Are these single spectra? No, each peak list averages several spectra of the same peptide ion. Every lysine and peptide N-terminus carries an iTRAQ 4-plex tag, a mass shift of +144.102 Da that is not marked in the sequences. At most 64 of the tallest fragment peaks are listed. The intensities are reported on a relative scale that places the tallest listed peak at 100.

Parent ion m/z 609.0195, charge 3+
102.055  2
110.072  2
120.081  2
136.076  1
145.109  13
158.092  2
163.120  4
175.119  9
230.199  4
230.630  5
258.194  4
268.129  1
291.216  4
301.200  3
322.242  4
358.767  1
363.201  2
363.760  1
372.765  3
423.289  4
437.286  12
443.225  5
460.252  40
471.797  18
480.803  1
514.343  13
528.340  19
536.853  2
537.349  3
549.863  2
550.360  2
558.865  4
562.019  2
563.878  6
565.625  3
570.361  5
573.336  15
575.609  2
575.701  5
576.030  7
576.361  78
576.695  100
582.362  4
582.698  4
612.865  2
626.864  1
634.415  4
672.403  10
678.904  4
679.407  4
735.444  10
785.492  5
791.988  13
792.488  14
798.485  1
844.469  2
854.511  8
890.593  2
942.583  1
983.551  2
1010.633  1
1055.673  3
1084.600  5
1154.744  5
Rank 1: IIKTES[Phospho]LVIPSTR
Chance of being right: 99%
Mods: phosphorylation on S6; Intensity explained: 76%; Protein match: Phosphofurin acidic cluster sorting protein 2 (Pacs2, Q3V3Q7); Location: 382-394; Organism: Mus musculus
Annotated peaks:
102.055,immonium E
145.109,tag ion
158.092,y1-NH3
175.119,y1
230.199,a1
230.630,y4++
258.194,b1
322.242,b3++
363.201,y3
363.760,b4-H2O++
372.765,b4++
437.286,b5++
443.225,y4-NH3
460.252,y4
471.797,b6-H3PO4++
528.340,b7-H3PO4++
573.336,y5
576.361,p-H3PO4+++
576.695,p-H3PO4+++ M+1
626.864,b8++
634.415,b9-H3PO4++
672.403,y6
678.904,y11-H3PO4++
679.407,y11-H3PO4++ M+1
735.444,y12-H3PO4++
785.492,y7
854.511,y8-H3PO4
942.583,b6-H3PO4
983.551,y9-H3PO4
1055.673,b7-H3PO4
1084.600,y10-H3PO4
1154.744,b8-H3PO4

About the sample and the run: The sample material stems from Mus musculus. Ions fragmented via HCD.